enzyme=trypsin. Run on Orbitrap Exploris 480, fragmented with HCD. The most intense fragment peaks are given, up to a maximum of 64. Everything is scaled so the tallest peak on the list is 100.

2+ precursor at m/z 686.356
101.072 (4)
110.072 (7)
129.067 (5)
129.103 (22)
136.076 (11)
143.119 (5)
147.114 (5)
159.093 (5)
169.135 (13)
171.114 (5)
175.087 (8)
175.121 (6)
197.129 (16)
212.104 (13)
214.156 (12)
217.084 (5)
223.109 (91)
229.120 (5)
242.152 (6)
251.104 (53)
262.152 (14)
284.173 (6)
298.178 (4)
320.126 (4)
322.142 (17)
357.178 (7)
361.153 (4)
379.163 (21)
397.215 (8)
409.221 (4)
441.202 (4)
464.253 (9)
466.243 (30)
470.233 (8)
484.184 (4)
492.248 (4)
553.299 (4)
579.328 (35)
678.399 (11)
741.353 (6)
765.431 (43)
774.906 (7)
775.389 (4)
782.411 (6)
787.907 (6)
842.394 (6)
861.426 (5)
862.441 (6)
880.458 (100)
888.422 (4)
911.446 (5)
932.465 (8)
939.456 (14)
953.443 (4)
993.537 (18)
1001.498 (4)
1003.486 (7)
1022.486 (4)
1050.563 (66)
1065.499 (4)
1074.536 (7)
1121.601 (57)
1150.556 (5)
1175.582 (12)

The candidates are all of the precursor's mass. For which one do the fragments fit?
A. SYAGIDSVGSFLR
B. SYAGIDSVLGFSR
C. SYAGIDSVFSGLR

Selected: B, SYAGIDSVLGFSR.

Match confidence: 99%
Ions assigned:
int(AG-CO): 101.072
int(AG): 129.067
imm Y: 136.076
int(GI-CO): 143.119
int(GI): 171.114
y1: 175.121
a2: 223.109
int(ID): 229.120
int(AGI): 242.152
b2: 251.104
y2: 262.152
b3: 322.142
int(AGID): 357.178
b4-H2O: 361.153
b4: 379.163
y3: 409.221
a5: 464.253
y4: 466.243
b5: 492.248
y5: 579.328
y6: 678.399
y7: 765.431
y8-H2O: 862.441
y8: 880.458
y9: 993.537
y10: 1050.563
y11: 1121.601